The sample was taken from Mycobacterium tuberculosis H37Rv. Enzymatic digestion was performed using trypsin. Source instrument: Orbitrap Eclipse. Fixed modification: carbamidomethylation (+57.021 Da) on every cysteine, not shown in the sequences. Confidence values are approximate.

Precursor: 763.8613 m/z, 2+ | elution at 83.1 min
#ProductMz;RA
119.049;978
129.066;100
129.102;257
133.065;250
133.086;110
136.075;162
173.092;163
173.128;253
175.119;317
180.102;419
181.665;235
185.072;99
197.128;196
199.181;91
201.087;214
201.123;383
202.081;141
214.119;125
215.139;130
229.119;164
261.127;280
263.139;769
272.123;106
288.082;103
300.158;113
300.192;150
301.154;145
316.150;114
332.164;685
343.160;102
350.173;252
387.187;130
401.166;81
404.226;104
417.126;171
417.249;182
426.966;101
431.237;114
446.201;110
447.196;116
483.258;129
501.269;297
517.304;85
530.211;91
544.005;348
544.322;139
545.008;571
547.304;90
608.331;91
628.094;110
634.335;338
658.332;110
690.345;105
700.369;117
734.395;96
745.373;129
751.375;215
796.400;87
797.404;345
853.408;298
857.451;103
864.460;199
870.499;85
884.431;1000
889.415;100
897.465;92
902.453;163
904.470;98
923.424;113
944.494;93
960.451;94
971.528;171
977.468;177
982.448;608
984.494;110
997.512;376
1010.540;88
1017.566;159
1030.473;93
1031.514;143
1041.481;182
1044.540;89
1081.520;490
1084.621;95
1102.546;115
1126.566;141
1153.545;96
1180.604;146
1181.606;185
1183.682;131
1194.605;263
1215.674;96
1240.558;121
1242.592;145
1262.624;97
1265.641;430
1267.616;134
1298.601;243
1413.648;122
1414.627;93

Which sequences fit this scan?
IDGDELSYSLQMR
Posterior probability: 99%

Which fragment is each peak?
y1 175.119, y4 547.304, y5 634.335, y6 797.404, y7 884.431, y8 997.512, y9 1126.566, y11 1298.601, y12 1413.648, b2 229.119, b4 401.166, b5 530.211, a2 201.123, imm. Y 136.075